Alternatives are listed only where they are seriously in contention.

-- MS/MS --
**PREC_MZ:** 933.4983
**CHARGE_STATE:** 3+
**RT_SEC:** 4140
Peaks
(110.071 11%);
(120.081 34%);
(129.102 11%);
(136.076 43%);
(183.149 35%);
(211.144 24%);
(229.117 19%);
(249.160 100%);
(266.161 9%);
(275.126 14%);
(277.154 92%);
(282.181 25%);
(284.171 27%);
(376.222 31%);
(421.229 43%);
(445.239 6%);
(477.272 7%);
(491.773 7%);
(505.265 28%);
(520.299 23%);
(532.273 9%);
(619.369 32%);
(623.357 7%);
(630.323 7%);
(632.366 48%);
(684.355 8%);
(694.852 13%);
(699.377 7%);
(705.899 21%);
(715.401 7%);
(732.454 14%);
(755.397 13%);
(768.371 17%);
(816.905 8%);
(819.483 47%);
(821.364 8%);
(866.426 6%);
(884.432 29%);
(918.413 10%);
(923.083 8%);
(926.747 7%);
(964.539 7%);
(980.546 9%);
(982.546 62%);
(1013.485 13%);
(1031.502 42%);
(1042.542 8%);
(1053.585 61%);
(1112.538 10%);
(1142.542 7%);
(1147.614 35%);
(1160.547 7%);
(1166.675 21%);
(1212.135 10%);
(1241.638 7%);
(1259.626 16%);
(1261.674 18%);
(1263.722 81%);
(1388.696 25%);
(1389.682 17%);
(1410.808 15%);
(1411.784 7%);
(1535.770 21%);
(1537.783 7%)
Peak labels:
y2	284.171
y3	421.229
y4	520.299
y5	619.369
y6	732.454
y7	819.483
y8	982.546
y8++	491.773
y9	1053.585
y10	1166.675
y11	1263.722
y11++	632.366
y12	1410.808
y12++	705.899
y18++	1042.542
y20++	1147.614
y21++	1212.135
y22++	1261.674
b2	277.154
b3	376.222
b4	505.265
b6	715.401
b11++	630.323
b12	1388.696
b12++	694.852
b13	1535.770
b14++	816.905
y1-H2O	129.102
y2-H2O	266.161
y8-H2O	964.539
y11-H2O++	623.357
b11-H2O	1241.638
a2	249.160
a4	477.272
internal PL-CO	183.149
internal PL	211.144
internal VE	229.117
internal HH	275.126
internal PIA	282.181
internal PLSKEE	684.355
imm H	110.071
imm F	120.081
imm Y	136.076
Proposed peptide: YIVEPLSKEEAEFPIAYSIVVHHK (high, 99%)
Molecular formula: C132H200N30O37 | Monoisotopic mass: 2797.4691 Da | Mass error: +1.4 ppm | Bonds covered: 16 of 23 | Taxon: Homo sapiens | Observed mass: 2797.473 Da

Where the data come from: The sample material stems from Homo sapiens. The proteins were cleaved with trypsin. Dissociation method: HCD.